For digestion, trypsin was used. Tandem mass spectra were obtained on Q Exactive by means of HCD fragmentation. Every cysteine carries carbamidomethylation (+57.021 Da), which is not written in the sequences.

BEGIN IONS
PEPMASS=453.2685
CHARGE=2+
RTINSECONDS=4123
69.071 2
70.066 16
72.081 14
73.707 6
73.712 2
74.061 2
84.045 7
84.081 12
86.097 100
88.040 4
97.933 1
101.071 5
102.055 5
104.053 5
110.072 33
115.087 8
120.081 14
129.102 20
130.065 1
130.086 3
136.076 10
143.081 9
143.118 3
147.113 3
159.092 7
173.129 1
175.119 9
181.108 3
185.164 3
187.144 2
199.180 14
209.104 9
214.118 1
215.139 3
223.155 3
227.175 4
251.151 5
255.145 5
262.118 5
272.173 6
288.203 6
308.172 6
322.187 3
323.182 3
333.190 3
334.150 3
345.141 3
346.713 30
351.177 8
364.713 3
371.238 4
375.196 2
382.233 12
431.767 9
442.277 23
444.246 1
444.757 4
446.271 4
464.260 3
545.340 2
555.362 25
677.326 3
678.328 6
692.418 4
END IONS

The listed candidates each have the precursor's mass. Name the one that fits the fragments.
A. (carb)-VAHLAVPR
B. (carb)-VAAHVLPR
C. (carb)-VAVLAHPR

Candidate A, (carb)-VAHLAVPR. Matched b and y fragment ions: 12 for A, 7 for B and 7 for C.

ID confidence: probable
Labelled peaks: P immonium 70.066; V immonium 72.081; L/I immonium 86.097; H immonium 110.072; a1+ 115.087; b1+ 143.081; y1+ 175.119; internal-AH-CO 181.108; internal-AH 209.104; b2+ 214.118; internal-HL-CO 223.155; internal-HL 251.151; y2-NH3+ 255.145; y2+ 272.173; internal-AHL 322.187; a3+ 323.182; y6++ 346.713; b3+ 351.177; y3+ 371.238; y7++ 382.233; y4+ 442.277; parent-NH3++ 444.757; b4+ 464.260; y5+ 555.362; y6+ 692.418